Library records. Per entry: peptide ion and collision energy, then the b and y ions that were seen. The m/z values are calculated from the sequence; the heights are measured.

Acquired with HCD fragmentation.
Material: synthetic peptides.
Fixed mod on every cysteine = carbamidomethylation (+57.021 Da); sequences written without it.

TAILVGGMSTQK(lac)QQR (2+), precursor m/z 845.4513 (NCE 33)
173.092 / 0.44 (b2)
175.119 / 1.00 (y1)
286.176 / 0.81 (b3)
303.178 / 0.12 (y2)
399.260 / 0.27 (b4)
431.236 / 0.12 (y3)
631.352 / 0.11 (y4)
759.409 / 0.13 (y13++)
759.411 / 0.13 (y5)
860.458 / 0.16 (y6)
947.490 / 0.22 (y7)
1078.531 / 0.32 (y8)
1135.552 / 0.28 (y9)
1192.574 / 0.83 (y10)
1291.642 / 0.25 (y11)
1404.726 / 0.11 (y12)

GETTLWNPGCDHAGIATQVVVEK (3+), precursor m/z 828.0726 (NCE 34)
147.113 / 0.14 (y1)
187.071 / 0.33 (b2)
276.155 / 0.26 (y2)
288.119 / 0.13 (b3)
375.224 / 0.31 (y3)
389.167 / 0.06 (b4)
474.292 / 0.18 (y4)
502.251 / 0.06 (b5)
573.361 / 0.08 (y5)
626.356 / 0.04 (y12++)
683.870 / 0.01 (y13++)
688.330 / 0.06 (b6)
701.419 / 0.04 (y6)
763.885 / 0.05 (y14++)
792.396 / 0.12 (y15++)
802.373 / 0.03 (b7)
802.467 / 0.07 (y7)
840.922 / 1.00 (y16++)
873.504 / 0.15 (y8)
897.944 / 0.25 (y17++)
899.426 / 0.05 (b8)
986.588 / 0.04 (y9)
990.983 / 0.18 (y18++)
1043.609 / 0.21 (y10)
1047.526 / 0.05 (y19++)
1098.049 / 0.02 (y20++)
1114.647 / 0.16 (y11)
1148.573 / 0.01 (y21++)
1251.706 / 0.10 (y12)
1366.733 / 0.04 (y13)
1526.763 / 0.02 (y14)
1583.785 / 0.02 (y15)
1680.837 / 0.09 (y16)

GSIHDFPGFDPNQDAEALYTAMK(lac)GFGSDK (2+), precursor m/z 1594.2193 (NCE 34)
147.113 / 0.11 (y1)
395.204 / 0.20 (b4)
406.193 / 0.36 (y4)
510.231 / 1.00 (b5)
553.262 / 0.30 (y5)
610.283 / 0.72 (y6)
657.299 / 0.83 (b6)
810.399 / 0.47 (y7)
941.440 / 0.21 (y8)
1012.477 / 0.32 (y9)
1073.469 / 0.53 (b10)
1113.525 / 0.35 (y10)
1276.588 / 0.21 (y11)
1460.709 / 0.16 (y13)
1660.789 / 0.19 (y15)

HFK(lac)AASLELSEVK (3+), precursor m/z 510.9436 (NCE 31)
147.113 / 0.45 (y1)
243.129 / 0.52 (b3++)
246.181 / 0.42 (y2)
278.648 / 0.14 (b4++)
285.135 / 0.11 (b2)
288.174 / 0.11 (y5++)
314.166 / 0.06 (b5++)
357.682 / 0.17 (b6++)
375.224 / 0.05 (y3)
409.237 / 0.03 (y7++)
462.256 / 0.57 (y4)
478.745 / 0.08 (b8++)
485.251 / 0.43 (b3)
556.288 / 0.58 (b4)
575.340 / 1.00 (y5)
627.325 / 0.38 (b5)
704.383 / 0.76 (y6)
714.357 / 0.48 (b6)
817.467 / 0.23 (y7)
827.441 / 0.18 (b7)
904.499 / 0.08 (y8)
956.484 / 0.19 (b8)
975.536 / 0.01 (y9)
1046.573 / 0.01 (y10)

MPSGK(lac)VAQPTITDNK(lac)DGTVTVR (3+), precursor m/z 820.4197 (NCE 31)
175.119 / 0.77 (y1)
229.101 / 0.09 (b2)
274.187 / 0.17 (y2)
287.139 / 0.01 (b5++)
336.673 / 0.04 (b6++)
372.191 / 0.35 (b7++)
373.154 / 0.07 (b4)
375.235 / 0.65 (y3)
436.221 / 0.14 (b8++)
474.303 / 0.26 (y4)
484.747 / 0.06 (b9++)
531.283 / 0.02 (y9++)
535.271 / 0.09 (b10++)
573.270 / 0.37 (b5)
575.351 / 0.12 (y5)
632.373 / 0.93 (y6)
639.320 / 0.04 (y11++)
642.337 / 0.14 (b12++)
672.339 / 0.50 (b6)
743.376 / 0.42 (b7)
747.400 / 1.00 (y7)
794.912 / 0.22 (y14++)
856.930 / 0.02 (b15++)
871.434 / 1.00 (b8)
914.443 / 0.02 (b16++)
947.516 / 0.26 (y8)
968.487 / 0.03 (b9)
1061.559 / 0.25 (y9)
1069.535 / 0.12 (b10)
1093.536 / 0.01 (b20++)
1164.606 / 0.09 (y21++)
1176.585 / 0.48 (y10)
1182.619 / 0.09 (b11)
1277.633 / 0.69 (y11)
1283.666 / 0.03 (b12)
1390.717 / 0.16 (y12)
1398.693 / 0.04 (b13)
1491.765 / 0.01 (y13)
1512.736 / 0.03 (b14)
1588.818 / 0.12 (y14)
1716.876 / 0.01 (y15)

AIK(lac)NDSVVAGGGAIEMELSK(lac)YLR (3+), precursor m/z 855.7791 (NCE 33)
175.119 / 0.41 (y1)
185.128 / 0.05 (b2)
288.203 / 0.22 (y2)
369.711 / 0.01 (y5++)
385.245 / 0.18 (b3)
400.711 / 0.02 (b7++)
426.253 / 0.02 (y6++)
450.245 / 0.18 (b8++)
451.266 / 0.43 (y3)
485.764 / 0.13 (b9++)
499.287 / 0.04 (b4)
514.275 / 0.12 (b10++)
542.785 / 0.13 (b11++)
571.296 / 0.17 (b12++)
606.815 / 0.06 (b13++)
614.314 / 0.08 (b5)
651.382 / 0.36 (y4)
663.357 / 0.02 (b14++)
701.346 / 0.09 (b6)
738.414 / 0.78 (y5)
741.387 / 0.01 (y12++)
800.415 / 0.29 (b7)
851.499 / 0.59 (y6)
883.461 / 0.03 (y16++)
899.483 / 0.20 (b8)
970.520 / 0.08 (b9)
980.541 / 0.59 (y7)
1027.542 / 0.02 (b10)
1084.563 / 0.01 (b11)
1111.582 / 0.77 (y8)
1141.585 / 0.08 (b12)
1212.622 / 0.16 (b13)
1240.624 / 1.00 (y9)
1325.706 / 0.03 (b14)
1353.708 / 0.35 (y10)
1424.745 / 0.06 (y11)
1454.749 / 0.02 (b15)
1481.767 / 0.05 (y12)
1538.788 / 0.06 (y13)
1595.810 / 0.14 (y14)
1666.847 / 0.08 (y15)
1765.915 / 0.01 (y16)